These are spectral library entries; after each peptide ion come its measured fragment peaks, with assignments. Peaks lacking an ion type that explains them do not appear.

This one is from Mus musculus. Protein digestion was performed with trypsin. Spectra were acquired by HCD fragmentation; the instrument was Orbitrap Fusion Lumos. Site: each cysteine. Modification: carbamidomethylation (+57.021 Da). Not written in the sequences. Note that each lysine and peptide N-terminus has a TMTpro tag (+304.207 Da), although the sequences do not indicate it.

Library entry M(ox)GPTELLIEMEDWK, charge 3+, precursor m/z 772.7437
102.055: 40 "immonium E"
104.053: 68 "immonium M"
159.092: 239 "immonium W"
199.181: 59 "internal-LL-CO"
227.176: 78 "internal-LL"
233.096: 126 "internal-EM-CO"
243.134: 156 "internal-EL"
245.077: 80 "internal-ED"
261.090: 113 "internal-EM"
305.215: 58 "intact tag"
356.220: 56 "internal-ELL"
376.118: 100 "internal-MED"
451.320: 999 "y1"
452.251: 148 "b1"
509.270: 79 "b2"
637.399: 626 "y2"
707.375: 80 "b4"
752.428: 424 "y3"
836.414: 904 "b5"
863.453: 65 "y4-H2O"
881.467: 232 "y4"
885.501: 162 "b6-CH4SO"
949.498: 814 "b6"
998.582: 119 "b7-CH4SO"
1012.509: 193 "y5"
1062.581: 557 "b7"
1141.556: 112 "y6"
1175.665: 121 "b8"
Conf.: 99%

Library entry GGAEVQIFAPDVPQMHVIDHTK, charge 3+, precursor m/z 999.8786
101.071: 57 "immonium Q"
110.071: 109 "immonium H"
120.081: 131 "immonium F"
213.087: 228 "internal-PD"
226.119: 169 "internal-PQ"
228.134: 95 "internal-VQ"
237.134: 63 "internal-HV"
305.215: 121 "intact tag"
312.155: 121 "internal-PDV"
357.159: 100 "internal-PQM"
451.321: 251 "y1"
490.297: 162 "b3"
494.220: 122 "internal-PQMH"
552.369: 285 "y2"
577.337: 92 "y7^2+"
591.343: 80 "a4"
593.287: 130 "internal-PQMHV"
619.338: 767 "b4"
671.417: 76 "y3-H2O"
689.427: 480 "y3"
706.372: 71 "internal-PQMHVI"
718.406: 478 "b5"
755.411: 208 "y10^2+"
755.913: 253 "y10^2+ M+1"
804.456: 327 "y4"
846.465: 999 "b6"
910.990: 60 "y13^2+"
911.487: 100 "y13^2+ M+1"
917.539: 312 "y5"
931.551: 69 "a7"
959.551: 505 "b7"
991.515: 83 "b16^2+"
1016.604: 231 "y6"
1106.616: 394 "b8"
1153.664: 137 "y7"
1177.654: 451 "b9"
1389.731: 135 "b11"
1488.804: 78 "b12"
1509.814: 147 "y10"
1820.958: 64 "y13"
Conf.: 99%

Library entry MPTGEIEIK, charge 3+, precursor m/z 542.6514
102.055: 114 "immonium E"
187.071: 83 "internal-GE"
199.108: 17 "internal-PT"
215.139: 110 "internal-EI-CO"
225.123: 14 "internal-EI-H2O"
226.163: 18 "y1^2+"
243.134: 116 "internal-EI"
282.706: 28 "y2^2+"
305.215: 85 "intact tag"
385.173: 50 "internal-PTGE"
408.259: 61 "a1"
436.255: 602 "b1"
451.320: 975 "y1"
547.373: 14 "y2-NH3"
564.404: 514 "y2"
616.346: 22 "b3-H2O"
634.356: 181 "b3"
673.367: 23 "b4-H2O"
675.440: 94 "y3-H2O"
691.377: 225 "b4"
693.447: 326 "y3"
792.426: 102 "a5"
806.531: 31 "y4"
820.420: 999 "b5"
905.508: 22 "a6"
933.501: 79 "b6"
1062.547: 105 "b7"
Conf.: 99%

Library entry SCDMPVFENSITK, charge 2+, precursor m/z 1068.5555
305.215: 221 "intact tag"
364.252: 38 "a1"
391.162: 38 "internal-FEN"
392.247: 163 "b1"
451.321: 413 "y1"
534.363: 39 "y2-H2O"
552.278: 79 "b2"
552.367: 471 "y2"
587.285: 73 "internal-PVFEN"
665.452: 93 "y3"
667.305: 999 "b3"
752.487: 119 "y4"
770.350: 120 "a4"
798.345: 581 "b4"
866.527: 172 "y5"
895.399: 103 "b5"
966.467: 100 "a6"
994.465: 285 "b6"
995.567: 79 "y6"
1141.537: 113 "b7"
1142.640: 139 "y7"
1270.574: 111 "b8"
1338.760: 140 "y9"
1384.621: 62 "b9"
1471.655: 57 "b10"
Conf.: 99%

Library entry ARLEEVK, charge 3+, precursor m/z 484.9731
102.055: 232 "immonium E"
266.681: 226 "b2^2+"
305.215: 310 "intact tag"
323.225: 243 "b3^2+"
376.253: 149 "b1"
387.744: 164 "b4^2+"
451.321: 999 "y1"
452.265: 288 "b5^2+"
515.326: 350 "b2-NH3"
550.391: 286 "y2"
628.412: 310 "b3-NH3"
679.434: 226 "y3"
757.458: 207 "b4-NH3"
808.475: 129 "y4"
886.502: 230 "b5-NH3"
903.523: 177 "b5"
921.557: 102 "y5"
1002.593: 124 "b6"
Conf.: 99%